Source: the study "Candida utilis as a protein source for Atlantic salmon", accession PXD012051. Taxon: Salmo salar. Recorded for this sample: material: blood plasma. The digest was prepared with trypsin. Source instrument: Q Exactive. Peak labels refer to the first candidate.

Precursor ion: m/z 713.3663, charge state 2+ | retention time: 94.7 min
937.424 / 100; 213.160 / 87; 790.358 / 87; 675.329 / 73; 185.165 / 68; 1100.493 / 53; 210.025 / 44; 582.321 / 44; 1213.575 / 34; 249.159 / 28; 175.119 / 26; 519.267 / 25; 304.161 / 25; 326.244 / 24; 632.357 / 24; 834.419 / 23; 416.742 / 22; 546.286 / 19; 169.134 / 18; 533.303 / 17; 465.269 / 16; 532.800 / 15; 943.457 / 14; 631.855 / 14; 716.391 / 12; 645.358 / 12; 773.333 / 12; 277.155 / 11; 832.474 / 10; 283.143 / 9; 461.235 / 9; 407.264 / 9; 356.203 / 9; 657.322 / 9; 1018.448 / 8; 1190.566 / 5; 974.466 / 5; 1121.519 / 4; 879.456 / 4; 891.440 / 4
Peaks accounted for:
y1 +R 175.119
y2 +E 304.161
y4 +IE 546.286
y5 +E 675.329
y6 +N[Deamidated] 790.358
y7 +F 937.424
y8 +Y 1100.493
y9 +L 1213.575
b2 +VL 213.160
b3 +L 326.244
y5-H2O 657.322
y6-NH3 773.333
a2 185.165
int. LY-CO 249.159
int. LY 277.155
Sequence: VLLYFN[Deamidated]EIEER (confidence 99%)
Precursor mass error: -0.5 ppm
Intensity explained: 64%
Bonds covered: 8 of 10
Protein: Complement C4 (LOC106573398, A0ABM3EVL7)
Residues: 1504-1514
Organism: Salmo salar
Observed mass: 1424.718 Da
Stretches of unproven order: V1-L2, I8-E9